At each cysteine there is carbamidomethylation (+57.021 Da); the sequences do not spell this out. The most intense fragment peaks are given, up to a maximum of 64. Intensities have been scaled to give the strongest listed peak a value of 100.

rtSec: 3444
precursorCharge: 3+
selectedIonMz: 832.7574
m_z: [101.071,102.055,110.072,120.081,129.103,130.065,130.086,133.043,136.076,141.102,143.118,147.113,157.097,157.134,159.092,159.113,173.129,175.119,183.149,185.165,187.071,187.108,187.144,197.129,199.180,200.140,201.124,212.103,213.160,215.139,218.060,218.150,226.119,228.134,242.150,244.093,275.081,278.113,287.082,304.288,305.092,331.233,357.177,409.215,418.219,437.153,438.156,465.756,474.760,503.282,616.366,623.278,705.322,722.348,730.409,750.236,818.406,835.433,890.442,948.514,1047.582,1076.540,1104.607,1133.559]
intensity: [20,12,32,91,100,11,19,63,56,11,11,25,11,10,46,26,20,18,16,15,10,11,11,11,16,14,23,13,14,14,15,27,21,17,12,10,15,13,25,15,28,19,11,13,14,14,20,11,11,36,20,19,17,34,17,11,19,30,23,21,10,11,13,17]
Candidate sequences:
  QDIEHVLLVGVCGSVCNLGDLAK [99%]
Modifications: only the fixed ones; Formula: C106H178N30O35S2; Calculated monoisotopic mass: 2495.2512 Da; Bond coverage: 17 of 22; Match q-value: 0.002; Precursor neutral mass: 2495.250 Da; Specificity: one end was not made by the enzyme; Residues the ladder does not order: Q1-D2, E4-H5, V11-C12, S14-V15, G19-D20
Peak assignments: 147.113 (y_1), 218.150 (y_2), 331.233 (y_3), 503.282 (y_5), 616.366 (y_6), 730.409 (y_7), 890.442 (y_8), 1076.540 (y_10), 1133.559 (y_11), 244.093 (b_2), 357.177 (b_3), 623.278 (b_5), 722.348 (b_6), 835.433 (b_7), 418.219 (b_7^2), 948.514 (b_8), 474.760 (b_8^2), 1047.582 (b_9), 1104.607 (b_10), 129.103 (y_1-18), 130.086 (y_1-17), 200.140 (y_2-18), 201.124 (y_2-17), 705.322 (b_6-17), 818.406 (b_7-17), 409.215 (b_7-18^2), 465.756 (b_8-18^2), 101.071 (a_1), 287.082 (int CGS-18), 305.092 (int CGS), 102.055 (immonium E), 110.072 (immonium H), 133.043 (immonium C(cam))

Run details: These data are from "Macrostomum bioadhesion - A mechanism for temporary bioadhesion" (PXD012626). The biological source of the sample is Macrostomum lignano. Sample details: strain: DV1. Enzyme used for proteolysis: trypsin. Fragmentation: HCD; instrument: Q Exactive.